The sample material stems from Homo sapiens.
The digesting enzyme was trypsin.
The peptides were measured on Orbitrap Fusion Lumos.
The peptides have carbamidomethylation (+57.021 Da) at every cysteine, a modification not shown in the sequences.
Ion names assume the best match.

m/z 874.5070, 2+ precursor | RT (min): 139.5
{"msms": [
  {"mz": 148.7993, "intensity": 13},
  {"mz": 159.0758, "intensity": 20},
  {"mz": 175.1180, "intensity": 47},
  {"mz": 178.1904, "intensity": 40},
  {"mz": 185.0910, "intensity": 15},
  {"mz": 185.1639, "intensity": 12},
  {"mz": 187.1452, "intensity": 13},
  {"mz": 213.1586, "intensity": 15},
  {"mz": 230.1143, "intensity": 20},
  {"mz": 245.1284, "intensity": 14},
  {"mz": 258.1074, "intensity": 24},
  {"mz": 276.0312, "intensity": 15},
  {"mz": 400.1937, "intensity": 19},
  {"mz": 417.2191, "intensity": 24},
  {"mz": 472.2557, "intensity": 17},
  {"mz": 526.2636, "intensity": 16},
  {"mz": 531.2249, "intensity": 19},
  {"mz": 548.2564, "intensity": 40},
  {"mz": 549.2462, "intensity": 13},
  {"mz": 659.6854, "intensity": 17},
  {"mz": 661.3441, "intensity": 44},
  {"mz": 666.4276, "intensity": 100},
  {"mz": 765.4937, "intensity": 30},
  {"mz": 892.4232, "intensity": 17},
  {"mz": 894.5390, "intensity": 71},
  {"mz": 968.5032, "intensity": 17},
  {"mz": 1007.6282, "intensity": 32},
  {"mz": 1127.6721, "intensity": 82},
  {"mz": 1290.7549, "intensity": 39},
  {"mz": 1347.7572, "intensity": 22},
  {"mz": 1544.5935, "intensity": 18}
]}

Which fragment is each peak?
y6 at 666.4276; y8 at 894.5390; y1 at 175.1180; y11 at 1290.7549; y9 at 1007.6282; y7 at 765.4937; y12 at 1347.7572; int. PWLE at 526.2636; b2 at 213.1586; a2 at 185.1639

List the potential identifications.
* LVTSGPWLEVPPIALR: 99%

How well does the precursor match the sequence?
The deviation from the calculated m/z of 874.5089 is -2.2 ppm.

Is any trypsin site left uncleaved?
No site was missed.

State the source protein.
Tectonin beta-propeller repeat-containing protein 1 (TECPR1, Q7Z6L1), residues 920 to 935.